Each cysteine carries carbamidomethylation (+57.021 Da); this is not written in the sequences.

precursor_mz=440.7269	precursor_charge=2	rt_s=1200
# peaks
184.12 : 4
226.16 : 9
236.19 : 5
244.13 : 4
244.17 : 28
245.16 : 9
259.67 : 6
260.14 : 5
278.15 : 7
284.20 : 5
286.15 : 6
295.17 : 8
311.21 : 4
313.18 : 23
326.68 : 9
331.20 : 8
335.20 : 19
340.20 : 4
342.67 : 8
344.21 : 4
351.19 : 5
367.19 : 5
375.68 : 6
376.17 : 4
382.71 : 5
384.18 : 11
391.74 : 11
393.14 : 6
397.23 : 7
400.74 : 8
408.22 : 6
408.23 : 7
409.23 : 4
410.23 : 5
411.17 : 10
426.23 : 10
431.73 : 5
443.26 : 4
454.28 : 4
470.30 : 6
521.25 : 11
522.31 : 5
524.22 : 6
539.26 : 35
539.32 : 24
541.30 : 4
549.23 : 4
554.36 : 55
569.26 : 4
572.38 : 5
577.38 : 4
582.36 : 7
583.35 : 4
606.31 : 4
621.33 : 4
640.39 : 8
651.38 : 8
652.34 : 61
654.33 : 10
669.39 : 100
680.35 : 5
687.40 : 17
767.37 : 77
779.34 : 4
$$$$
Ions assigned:
  244.17 y2
  411.17 y3
  539.26 y4
  652.34 y5
  326.68 y5^2
  767.37 y6
  384.18 y6^2
  470.30 b4
  313.18 y3-H3PO4
  521.25 y4-H2O
  554.36 y5-H3PO4
  669.39 y6-H3PO4
  335.20 y6-H3PO4^2
  375.68 y6-NH3^2
  539.32 b5-H3PO4
  391.74 parent-H3PO4^2
  431.73 parent-H2O^2
Sequence: LDLKS[+79.9663]PK
ID confidence: 99%
Other candidates: none
Mods: phosphorylation on S5 | Theoretical neutral mass: 879.4467 Da | Precursor error: -8.4 ppm | Backbone bonds with an ion: 5 of 6 | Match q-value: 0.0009 | Source protein: Protein AHNAK2 (AHNAK2, Q8IVF2) | Residues: 1108-1114 | Species: Homo sapiens | Measured neutral mass: 879.439 Da | Order taken from the database: P6-K7

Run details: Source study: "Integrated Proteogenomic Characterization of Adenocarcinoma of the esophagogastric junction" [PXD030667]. organism=Homo sapiens. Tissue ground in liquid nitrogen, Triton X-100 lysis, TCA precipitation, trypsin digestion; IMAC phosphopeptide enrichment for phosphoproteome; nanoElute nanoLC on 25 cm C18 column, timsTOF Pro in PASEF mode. The sample was digested using trypsin.